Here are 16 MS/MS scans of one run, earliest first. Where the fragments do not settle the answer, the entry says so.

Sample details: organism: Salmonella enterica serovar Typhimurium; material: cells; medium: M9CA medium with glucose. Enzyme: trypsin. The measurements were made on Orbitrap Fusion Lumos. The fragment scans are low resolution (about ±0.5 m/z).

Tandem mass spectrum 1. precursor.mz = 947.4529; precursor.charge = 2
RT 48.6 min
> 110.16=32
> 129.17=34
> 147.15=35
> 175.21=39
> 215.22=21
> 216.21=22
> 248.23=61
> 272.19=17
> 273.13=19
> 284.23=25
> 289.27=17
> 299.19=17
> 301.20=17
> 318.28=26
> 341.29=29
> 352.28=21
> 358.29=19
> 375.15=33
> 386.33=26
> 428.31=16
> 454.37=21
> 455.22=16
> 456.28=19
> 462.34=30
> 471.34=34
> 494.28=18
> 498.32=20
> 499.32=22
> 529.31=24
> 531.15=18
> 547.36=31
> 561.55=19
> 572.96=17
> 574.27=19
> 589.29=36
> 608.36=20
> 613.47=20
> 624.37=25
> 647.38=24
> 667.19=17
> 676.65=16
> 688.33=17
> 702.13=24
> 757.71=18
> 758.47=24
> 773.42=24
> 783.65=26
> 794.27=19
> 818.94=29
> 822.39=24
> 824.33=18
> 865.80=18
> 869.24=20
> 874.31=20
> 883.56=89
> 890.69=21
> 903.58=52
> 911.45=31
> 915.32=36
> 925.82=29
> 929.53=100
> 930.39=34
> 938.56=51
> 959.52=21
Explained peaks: no assignments
Peptide: unidentified

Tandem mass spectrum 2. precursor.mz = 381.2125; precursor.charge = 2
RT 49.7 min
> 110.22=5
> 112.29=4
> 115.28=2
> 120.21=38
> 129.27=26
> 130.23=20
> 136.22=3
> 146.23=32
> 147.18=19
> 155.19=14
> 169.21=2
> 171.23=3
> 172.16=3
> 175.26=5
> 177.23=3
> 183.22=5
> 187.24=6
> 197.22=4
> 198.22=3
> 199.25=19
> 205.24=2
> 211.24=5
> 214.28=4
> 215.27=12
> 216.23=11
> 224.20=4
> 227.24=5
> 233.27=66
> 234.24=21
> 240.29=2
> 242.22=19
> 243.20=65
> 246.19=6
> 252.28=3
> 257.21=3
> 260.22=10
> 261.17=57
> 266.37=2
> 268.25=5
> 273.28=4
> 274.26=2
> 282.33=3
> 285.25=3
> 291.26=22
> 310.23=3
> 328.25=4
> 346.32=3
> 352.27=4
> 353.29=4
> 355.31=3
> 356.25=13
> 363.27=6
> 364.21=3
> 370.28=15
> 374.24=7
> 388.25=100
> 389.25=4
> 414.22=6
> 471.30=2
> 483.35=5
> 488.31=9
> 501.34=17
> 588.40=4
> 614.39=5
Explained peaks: {"imm. F": 120.21, "a1+": 146.23, "y1+": 147.18, "a2+": 233.27, "y5-H2O++": 242.22, "b2-H2O+": 243.20, "b2+": 261.17, "y3+": 291.26, "a3+": 346.32, "b3-H2O+": 356.25, "y4-H2O+": 370.28, "b3+": 374.24, "y4+": 388.25, "y4+ isotope": 389.25, "b4+": 471.30, "y5-H2O+": 483.35, "y5+": 501.34, "y6+": 588.40}
Peptide: (+26)-FSIPGSK (confidence 0.85)
Order taken from the database: G5-S6

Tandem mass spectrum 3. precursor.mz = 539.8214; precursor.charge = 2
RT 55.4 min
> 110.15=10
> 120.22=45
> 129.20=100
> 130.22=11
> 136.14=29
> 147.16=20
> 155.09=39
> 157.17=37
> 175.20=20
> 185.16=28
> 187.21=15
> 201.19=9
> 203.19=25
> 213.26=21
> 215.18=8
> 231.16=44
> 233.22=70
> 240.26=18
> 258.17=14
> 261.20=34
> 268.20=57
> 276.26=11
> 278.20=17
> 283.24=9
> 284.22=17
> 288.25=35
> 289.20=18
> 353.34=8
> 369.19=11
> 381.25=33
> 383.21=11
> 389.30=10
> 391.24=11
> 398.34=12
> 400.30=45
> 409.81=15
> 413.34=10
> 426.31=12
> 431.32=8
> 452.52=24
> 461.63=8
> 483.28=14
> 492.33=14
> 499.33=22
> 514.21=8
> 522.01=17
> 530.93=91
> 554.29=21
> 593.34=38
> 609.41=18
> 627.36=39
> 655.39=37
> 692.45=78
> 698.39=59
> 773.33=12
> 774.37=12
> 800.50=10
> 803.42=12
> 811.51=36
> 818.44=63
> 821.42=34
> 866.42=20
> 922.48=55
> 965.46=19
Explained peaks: {"b2+": 155.09, "y1-H2O+": 157.17, "y1+": 175.20, "y2-NH3+": 215.18, "a3+": 240.26, "b3+": 268.20, "a4+": 353.34, "b4+": 381.25, "y4-NH3+": 383.21, "y4+": 400.30, "y5+": 499.33, "p-H2O++": 530.93, "y6+": 627.36, "y7+": 698.39, "y8+": 811.51}
Peptide: (+26)-AGILAQVPAGR (confidence 0.85)
Order taken from the database: A1-G2, P8-G10

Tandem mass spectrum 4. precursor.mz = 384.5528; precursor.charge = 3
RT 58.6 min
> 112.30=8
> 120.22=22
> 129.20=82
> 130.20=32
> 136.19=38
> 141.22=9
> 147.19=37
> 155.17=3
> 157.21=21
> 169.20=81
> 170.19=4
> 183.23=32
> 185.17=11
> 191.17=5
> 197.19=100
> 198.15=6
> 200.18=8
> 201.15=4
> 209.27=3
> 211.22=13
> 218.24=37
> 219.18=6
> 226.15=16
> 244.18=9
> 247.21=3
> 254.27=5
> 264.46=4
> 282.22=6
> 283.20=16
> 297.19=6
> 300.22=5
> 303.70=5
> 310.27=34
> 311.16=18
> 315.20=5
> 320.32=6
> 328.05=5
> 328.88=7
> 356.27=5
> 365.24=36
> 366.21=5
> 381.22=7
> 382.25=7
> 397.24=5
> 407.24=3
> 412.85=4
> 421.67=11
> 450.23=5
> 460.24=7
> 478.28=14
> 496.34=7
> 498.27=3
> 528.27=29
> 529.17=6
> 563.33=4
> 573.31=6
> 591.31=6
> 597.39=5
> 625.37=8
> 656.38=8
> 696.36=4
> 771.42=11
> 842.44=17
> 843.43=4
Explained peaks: {"imm. F": 120.22, "y1-H2O+": 129.20, "imm. Y": 136.19, "y1+": 147.19, "a2+": 169.20, "y3++": 183.23, "b2+": 197.19, "y2-H2O+": 200.18, "y2+": 218.24, "a3+": 282.22, "b3+": 310.27, "y5++": 328.88, "y3+": 365.24, "y3+ isotope": 366.21, "b4+": 381.22, "y7++": 421.67, "y8++ or b5-H2O+": 478.28, "b5+": 496.34, "y4+": 528.27, "y4+ isotope": 529.17, "y5+": 656.38, "y6+": 771.42, "y7+": 842.44, "y7+ isotope": 843.43}
Peptide: (+26)-VALADKYFAK (confidence 0.85)
Order taken from the database: V1-A2

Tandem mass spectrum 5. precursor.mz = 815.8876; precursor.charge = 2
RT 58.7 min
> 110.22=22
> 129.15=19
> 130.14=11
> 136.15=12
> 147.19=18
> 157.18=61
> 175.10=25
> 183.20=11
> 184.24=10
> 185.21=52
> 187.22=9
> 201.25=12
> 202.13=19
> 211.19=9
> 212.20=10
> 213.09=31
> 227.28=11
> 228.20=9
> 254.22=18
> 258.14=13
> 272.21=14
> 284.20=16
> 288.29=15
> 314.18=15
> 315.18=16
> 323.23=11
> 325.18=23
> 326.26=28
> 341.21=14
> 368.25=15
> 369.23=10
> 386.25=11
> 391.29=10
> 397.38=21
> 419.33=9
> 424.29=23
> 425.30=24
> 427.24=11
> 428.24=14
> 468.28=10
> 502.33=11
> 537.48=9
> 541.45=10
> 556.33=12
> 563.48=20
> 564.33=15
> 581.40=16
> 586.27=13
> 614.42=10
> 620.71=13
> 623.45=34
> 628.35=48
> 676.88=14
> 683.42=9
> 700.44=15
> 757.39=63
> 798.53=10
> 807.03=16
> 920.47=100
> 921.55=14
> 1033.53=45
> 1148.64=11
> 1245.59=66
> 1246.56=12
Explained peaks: {"imm. Y": 136.15, "a2+": 157.18, "y1+": 175.10, "b2+": 185.21, "b3-H2O+": 254.22, "b3+": 272.21, "y2+": 288.29, "b4-H2O+": 368.25, "b4+": 386.25, "y11++": 623.45, "y6+": 628.35, "a7+": 683.42, "y7+": 757.39, "p-H2O++": 807.03, "y8+": 920.47, "y8+ isotope": 921.55, "y9+": 1033.53, "y10+": 1148.64, "y11+": 1245.59, "y11+ isotope": 1246.56}
Peptide: ALSNPDLYEGD(-h2o)GELR (confidence 0.60); else ALSNPDLYEGDGE(-h2o)LR (confidence 0.25)

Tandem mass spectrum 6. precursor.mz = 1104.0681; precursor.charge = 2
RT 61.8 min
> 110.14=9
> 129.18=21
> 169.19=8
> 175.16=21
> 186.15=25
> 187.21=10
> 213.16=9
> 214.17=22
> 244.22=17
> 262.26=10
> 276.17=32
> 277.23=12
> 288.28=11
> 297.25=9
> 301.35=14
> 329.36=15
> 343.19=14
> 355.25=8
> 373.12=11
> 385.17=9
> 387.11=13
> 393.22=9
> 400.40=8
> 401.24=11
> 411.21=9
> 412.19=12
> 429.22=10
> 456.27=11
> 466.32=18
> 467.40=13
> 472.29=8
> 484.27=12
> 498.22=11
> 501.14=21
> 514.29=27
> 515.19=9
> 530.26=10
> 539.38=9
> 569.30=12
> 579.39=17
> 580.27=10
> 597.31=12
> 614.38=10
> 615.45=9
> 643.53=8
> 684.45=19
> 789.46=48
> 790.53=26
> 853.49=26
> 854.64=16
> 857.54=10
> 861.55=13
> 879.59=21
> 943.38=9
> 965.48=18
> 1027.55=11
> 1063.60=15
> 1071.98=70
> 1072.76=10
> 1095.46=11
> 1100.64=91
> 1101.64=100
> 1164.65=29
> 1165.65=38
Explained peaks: {"imm. H": 110.14, "y1+": 175.16, "a2+": 186.15, "b2+": 214.17, "y3+": 393.22, "b5-NH3+": 484.27, "b5+": 501.14, "y4+": 530.26, "b6-NH3+": 597.31, "b6+": 614.38, "y7+": 853.49, "y7+ isotope": 854.64, "y10+": 1164.65}
Peptide: NVGDDLNEGKPTLPLLHAM(ox)R as its M+1 isotope (confidence 0.98)
Formula: C94H156N28O31S
Order taken from the database: N1-V2, G3-D5, N7-K10, P11-L13, P14-L16, A18-M19

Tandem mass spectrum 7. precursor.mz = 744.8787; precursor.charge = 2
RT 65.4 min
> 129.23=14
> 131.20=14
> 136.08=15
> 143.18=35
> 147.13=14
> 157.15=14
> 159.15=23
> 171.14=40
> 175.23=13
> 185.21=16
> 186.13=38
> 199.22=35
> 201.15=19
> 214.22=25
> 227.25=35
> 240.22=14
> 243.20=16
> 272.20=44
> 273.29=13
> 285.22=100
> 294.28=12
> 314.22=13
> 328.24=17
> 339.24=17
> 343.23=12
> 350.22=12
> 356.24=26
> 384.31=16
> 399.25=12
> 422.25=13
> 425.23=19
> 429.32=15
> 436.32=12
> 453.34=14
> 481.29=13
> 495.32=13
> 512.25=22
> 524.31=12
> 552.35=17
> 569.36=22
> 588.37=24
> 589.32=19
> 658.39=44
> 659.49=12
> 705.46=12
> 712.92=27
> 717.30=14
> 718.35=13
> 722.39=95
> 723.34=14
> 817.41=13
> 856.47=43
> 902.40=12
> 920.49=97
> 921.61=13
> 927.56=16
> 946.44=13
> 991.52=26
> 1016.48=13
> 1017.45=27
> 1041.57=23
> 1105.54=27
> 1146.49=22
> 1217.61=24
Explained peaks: {"y1-H2O+": 129.23, "a2+": 143.18, "y1+": 147.13, "b2+": 171.14, "b3+": 285.22, "y2+": 294.28, "a4+": 356.24, "b4+": 384.31, "b5-NH3+": 481.29, "y3+": 512.25, "b6-NH3+": 552.35, "b6+": 569.36, "y5+": 722.39, "y5+ isotope": 723.34, "y7+": 920.49, "y7+ isotope": 921.61, "y8+": 991.52, "y9+": 1105.54}
Peptide: GINVNAPTPLW(diox)M(ox)K (confidence 0.90)
Formula: C66H105N17O20S
Order taken from the database: G1-I2, P7-T8, P9-L10

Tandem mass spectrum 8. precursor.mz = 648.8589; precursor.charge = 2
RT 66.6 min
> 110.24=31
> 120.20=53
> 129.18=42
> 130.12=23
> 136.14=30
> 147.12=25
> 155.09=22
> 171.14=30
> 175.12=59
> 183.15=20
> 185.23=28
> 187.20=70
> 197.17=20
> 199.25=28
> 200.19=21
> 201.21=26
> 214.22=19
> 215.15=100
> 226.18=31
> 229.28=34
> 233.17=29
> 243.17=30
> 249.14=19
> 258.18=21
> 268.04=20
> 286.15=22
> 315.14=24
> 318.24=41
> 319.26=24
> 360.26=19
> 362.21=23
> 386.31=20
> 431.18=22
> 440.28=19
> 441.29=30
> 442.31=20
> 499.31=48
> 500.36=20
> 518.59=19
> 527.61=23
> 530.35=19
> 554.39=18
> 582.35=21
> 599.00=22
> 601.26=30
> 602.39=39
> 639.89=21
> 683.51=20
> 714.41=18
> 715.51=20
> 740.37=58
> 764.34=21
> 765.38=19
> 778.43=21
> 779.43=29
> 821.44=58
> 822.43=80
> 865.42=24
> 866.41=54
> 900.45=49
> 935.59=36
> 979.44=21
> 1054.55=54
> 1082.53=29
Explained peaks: {"imm. F": 120.20, "imm. Y": 136.14, "y1+": 175.12, "a2+": 187.20, "b2-H2O+": 197.17, "b2+": 215.15, "y2-NH3+": 286.15, "y3+": 360.26, "b3+": 362.21, "y4+": 431.18, "y5+": 530.35, "y6+": 601.26, "y7+": 764.34, "y8+": 821.44, "b8+": 865.42}
Peptide: TLFLGYAVAGQR as its M+1 isotope (confidence 0.99)
Formula: C60H94N16O16
Order taken from the database: T1-L2, G10-Q11

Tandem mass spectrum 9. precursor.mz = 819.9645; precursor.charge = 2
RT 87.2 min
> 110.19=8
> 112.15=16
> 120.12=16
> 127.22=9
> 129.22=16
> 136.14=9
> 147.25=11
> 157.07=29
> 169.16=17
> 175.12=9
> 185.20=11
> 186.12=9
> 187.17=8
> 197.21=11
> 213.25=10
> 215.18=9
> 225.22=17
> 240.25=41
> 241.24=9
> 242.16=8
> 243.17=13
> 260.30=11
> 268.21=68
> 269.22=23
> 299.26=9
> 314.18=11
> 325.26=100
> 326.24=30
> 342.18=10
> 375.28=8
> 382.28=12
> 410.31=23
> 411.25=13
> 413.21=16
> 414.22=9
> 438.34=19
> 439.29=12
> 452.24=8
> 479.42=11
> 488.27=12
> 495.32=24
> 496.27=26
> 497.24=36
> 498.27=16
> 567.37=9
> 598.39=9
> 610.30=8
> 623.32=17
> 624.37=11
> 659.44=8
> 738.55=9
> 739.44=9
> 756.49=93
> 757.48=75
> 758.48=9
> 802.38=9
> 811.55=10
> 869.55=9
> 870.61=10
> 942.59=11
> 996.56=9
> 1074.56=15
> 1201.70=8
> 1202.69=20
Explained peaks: {"a1+": 112.15, "imm. F": 120.12, "y1-H2O+": 129.22, "y1+": 147.25, "a2+": 240.25, "y2-NH3+": 243.17, "y2+": 260.30, "b2+": 268.21, "b3+": 325.26, "y3+": 375.28, "a4+": 410.31, "b4+": 438.34, "y4+": 488.27, "b5+": 495.32, "b7+": 623.32, "y6+": 659.44, "y7-NH3+": 739.44, "y7+": 756.49, "y8+": 869.55, "y12+": 1201.70}
Peptide: (+26)-IQGIGAGFIPGNLDLK (confidence 0.90)
Order taken from the database: I1-Q2, A6-G7, G11-N12

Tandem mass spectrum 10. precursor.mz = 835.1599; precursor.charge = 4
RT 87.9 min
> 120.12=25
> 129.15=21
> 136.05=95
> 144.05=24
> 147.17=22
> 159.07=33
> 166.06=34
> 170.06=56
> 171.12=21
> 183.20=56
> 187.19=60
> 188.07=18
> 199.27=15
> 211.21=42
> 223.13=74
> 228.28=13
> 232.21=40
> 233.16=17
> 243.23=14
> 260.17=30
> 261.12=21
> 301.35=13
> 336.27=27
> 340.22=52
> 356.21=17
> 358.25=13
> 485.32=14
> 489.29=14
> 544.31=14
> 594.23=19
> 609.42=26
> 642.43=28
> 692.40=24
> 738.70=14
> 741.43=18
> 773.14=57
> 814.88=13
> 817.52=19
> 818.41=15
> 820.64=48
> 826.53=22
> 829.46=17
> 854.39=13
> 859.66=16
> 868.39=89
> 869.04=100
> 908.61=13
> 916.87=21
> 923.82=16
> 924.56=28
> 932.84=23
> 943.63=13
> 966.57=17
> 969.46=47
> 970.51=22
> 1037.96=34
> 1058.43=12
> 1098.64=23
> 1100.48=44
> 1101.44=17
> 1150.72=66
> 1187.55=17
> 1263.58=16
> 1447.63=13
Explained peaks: {"imm. F": 120.12, "y1-H2O+": 129.15, "imm. Y": 136.05, "y1+": 147.17, "y2-NH3+": 243.23, "y2+": 260.17, "y3-NH3+": 358.25, "b9++": 485.32, "y4+": 489.29, "b6+ or y10++": 642.43, "y18+++": 692.40, "b7+": 741.43, "a8+": 826.53, "b8+": 854.39, "y15-H2O++": 859.66, "y15++": 868.39, "y16++ or y24+++": 932.84, "b9+": 969.46, "b9+ isotope": 970.51, "y18++": 1037.96, "y9+": 1098.64, "b10+": 1100.48, "b10+ isotope": 1101.44, "b11+": 1263.58}
Peptide: GQYGHVVIDMYPLEPGSNPK(cam)GYEFINDIK (confidence 0.65)

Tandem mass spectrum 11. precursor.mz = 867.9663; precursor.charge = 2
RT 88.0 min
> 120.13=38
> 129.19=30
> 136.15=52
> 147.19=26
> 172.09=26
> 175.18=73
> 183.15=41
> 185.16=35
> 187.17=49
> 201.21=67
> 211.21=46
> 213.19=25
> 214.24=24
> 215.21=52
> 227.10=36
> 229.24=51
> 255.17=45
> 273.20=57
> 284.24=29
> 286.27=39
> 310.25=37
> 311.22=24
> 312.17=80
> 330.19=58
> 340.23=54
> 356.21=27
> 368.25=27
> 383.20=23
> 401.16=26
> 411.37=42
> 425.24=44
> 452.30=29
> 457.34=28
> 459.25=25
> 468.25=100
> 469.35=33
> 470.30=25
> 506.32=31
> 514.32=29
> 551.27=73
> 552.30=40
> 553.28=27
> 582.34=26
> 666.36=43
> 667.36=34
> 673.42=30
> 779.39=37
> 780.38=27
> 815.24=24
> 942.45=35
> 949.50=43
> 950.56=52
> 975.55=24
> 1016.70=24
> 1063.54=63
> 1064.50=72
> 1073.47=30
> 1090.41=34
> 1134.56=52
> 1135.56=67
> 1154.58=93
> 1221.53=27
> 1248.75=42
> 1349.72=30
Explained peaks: {"imm. F": 120.13, "b2+": 172.09, "y1+": 175.18, "b3-H2O+": 255.17, "b3+": 273.20, "b4-H2O+": 368.25, "a5+": 459.25, "y5+": 551.27, "b6-H2O+": 582.34, "y6+": 666.36, "y7+": 779.39, "y9+": 949.50, "y10+": 1063.54, "y11+": 1134.56}
Peptide: GNTLTLANGLIDTGFAR as its M+1 isotope (confidence 0.55); else GNTLTLAN(deam)GLIDTGFAR (confidence 0.40)

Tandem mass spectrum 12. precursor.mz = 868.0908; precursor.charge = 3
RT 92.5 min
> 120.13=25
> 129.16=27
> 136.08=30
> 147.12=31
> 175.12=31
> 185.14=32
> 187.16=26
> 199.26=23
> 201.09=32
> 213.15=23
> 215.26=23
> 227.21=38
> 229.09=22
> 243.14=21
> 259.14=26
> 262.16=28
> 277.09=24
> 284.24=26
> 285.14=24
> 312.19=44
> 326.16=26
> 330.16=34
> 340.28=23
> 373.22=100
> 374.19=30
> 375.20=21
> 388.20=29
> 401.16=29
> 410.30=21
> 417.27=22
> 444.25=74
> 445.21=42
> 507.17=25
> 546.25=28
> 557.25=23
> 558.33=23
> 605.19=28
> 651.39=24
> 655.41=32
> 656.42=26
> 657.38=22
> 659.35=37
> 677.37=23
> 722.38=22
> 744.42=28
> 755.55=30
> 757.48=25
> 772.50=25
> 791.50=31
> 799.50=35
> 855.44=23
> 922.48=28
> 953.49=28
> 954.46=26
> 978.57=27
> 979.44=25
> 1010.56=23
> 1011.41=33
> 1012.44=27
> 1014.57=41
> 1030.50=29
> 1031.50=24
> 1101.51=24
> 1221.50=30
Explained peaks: {"a1+": 129.16, "y1+": 175.12, "y2-NH3+": 229.09, "y6++": 330.16, "y4+": 417.27, "y5+": 546.25, "b6+": 655.41, "y6+": 659.35, "y7+": 772.50, "b8+": 855.44, "y9+": 1030.50, "y9+ isotope": 1031.50, "y10+": 1101.51}
Peptide: RGSPEQAEQM(ox)GISLAEELLENGAR as its M+1 isotope (confidence 0.90)
Formula: C106H177N33O41S
Order taken from the database: R1-Q6, A7-E8, Q9-L14, N21-A23

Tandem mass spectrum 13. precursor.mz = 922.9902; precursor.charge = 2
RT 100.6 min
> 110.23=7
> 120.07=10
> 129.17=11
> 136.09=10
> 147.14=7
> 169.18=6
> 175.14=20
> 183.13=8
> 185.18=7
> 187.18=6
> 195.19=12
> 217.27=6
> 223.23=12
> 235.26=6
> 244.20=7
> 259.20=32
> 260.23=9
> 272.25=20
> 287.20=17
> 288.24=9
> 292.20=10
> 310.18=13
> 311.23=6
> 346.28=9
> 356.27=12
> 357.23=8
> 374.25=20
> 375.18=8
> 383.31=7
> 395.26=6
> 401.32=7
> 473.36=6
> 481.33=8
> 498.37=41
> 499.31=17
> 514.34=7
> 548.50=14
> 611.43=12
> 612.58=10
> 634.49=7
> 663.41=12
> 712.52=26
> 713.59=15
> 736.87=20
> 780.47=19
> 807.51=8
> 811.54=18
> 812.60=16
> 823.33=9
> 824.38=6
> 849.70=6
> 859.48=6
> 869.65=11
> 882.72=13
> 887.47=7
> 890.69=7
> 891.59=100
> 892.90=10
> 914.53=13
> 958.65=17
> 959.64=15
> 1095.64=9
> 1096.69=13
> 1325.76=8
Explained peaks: {"imm. H": 110.23, "imm. F": 120.07, "y1+": 175.14, "a2+": 259.20, "b2+": 287.20, "y2+": 288.24, "a3+": 346.28, "b3-H2O+": 356.27, "b3+": 374.25, "y3-H2O+": 383.31, "y3+": 401.32, "y4-NH3+": 481.33, "y4+": 498.37, "y4+ isotope": 499.31, "y9++": 548.50, "y5+": 611.43, "y11++": 634.49, "y6+": 712.52, "y6+ isotope": 713.59, "y7+": 811.54, "a8+": 859.48, "b8+": 887.47, "y8+": 958.65, "y9+": 1095.64}
Peptide: (+26)-M(ox)LSFGGDHFVTLPLLR (confidence 0.85)
Order taken from the database: M1-L2, F4-G5, G6-D7

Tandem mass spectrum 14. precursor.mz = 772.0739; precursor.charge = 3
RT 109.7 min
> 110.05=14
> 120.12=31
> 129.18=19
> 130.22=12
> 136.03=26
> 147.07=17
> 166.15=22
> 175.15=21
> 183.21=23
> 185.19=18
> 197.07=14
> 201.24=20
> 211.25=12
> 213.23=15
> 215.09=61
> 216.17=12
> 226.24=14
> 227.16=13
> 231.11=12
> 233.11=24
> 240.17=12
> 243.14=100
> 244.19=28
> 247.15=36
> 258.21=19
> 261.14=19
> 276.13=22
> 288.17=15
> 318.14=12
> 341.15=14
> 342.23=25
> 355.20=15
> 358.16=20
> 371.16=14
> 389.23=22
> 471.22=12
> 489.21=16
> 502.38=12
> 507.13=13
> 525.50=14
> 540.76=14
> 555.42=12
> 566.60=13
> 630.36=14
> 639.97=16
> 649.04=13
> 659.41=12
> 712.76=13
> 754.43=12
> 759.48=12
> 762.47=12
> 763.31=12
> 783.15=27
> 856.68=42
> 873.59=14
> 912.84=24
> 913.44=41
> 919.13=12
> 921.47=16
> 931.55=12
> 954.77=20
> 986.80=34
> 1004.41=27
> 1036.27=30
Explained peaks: {"imm. F": 120.12, "imm. Y": 136.03, "y1+": 147.07, "a2+": 215.09, "b2+": 243.14, "y2+": 276.13, "b3+": 342.23, "y3+": 389.23, "b4-H2O+": 471.22, "b4+": 489.21, "y4+": 502.38, "y8++": 525.50, "y5+": 630.36, "y13++": 783.15, "y14++": 856.68, "y15++": 913.44, "y7+": 921.47, "y16++": 986.80, "y17++": 1036.27}
Peptide: LEVM(ox)LFTDALDKYQQLLEK as its M+1 isotope (confidence 0.99)
Formula: C105H169N23O33S
Order taken from the database: L1-E2, T7-D11, Y13-Q14

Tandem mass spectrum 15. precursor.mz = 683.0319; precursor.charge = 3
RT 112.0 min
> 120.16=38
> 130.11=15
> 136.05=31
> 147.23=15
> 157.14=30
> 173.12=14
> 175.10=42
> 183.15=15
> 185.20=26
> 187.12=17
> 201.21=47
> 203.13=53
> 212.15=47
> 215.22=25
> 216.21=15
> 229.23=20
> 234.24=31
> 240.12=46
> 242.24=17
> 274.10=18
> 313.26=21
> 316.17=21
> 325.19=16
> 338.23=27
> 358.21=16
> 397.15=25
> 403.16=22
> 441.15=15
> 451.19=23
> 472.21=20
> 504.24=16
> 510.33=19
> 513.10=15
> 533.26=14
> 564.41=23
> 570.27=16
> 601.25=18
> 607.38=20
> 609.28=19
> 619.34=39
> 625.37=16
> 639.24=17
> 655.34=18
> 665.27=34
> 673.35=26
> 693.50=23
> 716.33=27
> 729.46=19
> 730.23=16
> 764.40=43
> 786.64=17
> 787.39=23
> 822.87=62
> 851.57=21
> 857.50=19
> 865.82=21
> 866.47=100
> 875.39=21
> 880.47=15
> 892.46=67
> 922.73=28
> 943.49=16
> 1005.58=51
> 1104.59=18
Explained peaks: {"imm. Y": 136.05, "y1-H2O+": 157.14, "y1+": 175.10, "a2+": 212.15, "b2+": 240.12, "y2+": 338.23, "b3+": 403.16, "y3+": 451.19, "b8++": 472.21, "b4+": 504.24, "y4+": 564.41, "b5-H2O+": 601.25, "b5+": 619.34, "y5+": 693.50, "b6+": 716.33, "y6+": 764.40, "y14++": 822.87, "y7+": 892.46, "b8+": 943.49, "y8+": 1005.58, "y9+": 1104.59}
Peptide: (+26)-NVYTDPLNVLQAELLYR (confidence 0.90)
Order taken from the database: N1-V2, L7-N8

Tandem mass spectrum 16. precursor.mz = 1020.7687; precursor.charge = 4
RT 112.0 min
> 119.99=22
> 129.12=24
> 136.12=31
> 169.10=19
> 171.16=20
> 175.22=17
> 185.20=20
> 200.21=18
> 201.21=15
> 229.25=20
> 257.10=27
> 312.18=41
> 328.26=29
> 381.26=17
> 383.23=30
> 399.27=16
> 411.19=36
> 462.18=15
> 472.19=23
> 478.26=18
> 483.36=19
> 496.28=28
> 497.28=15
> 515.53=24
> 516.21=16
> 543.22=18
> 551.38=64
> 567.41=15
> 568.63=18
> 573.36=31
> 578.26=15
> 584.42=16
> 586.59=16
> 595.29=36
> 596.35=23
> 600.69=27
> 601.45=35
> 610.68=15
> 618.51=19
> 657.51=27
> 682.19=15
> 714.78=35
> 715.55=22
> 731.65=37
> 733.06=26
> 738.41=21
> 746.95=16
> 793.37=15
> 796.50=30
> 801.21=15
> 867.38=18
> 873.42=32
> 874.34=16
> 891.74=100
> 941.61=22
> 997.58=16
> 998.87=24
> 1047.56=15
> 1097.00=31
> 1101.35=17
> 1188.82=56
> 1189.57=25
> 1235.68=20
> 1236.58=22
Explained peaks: {"imm. Y": 136.12, "y1+": 175.22, "b6++": 328.26, "y4+": 472.19, "b10++": 551.38, "y5+": 573.36, "b5+": 584.42, "b12++": 657.51, "b13++": 714.78, "y21+++": 731.65, "b14++": 796.50, "y8+": 873.42, "y8+ isotope": 874.34, "y17++": 891.74, "y19++": 998.87, "y21++": 1097.00, "y23++": 1188.82, "b22-H2O++": 1189.57}
Peptide: NK(cam)GVQAM(ox)LDAVIDYLPSPVDVPAINGILDDGKDTPAER (confidence 0.35)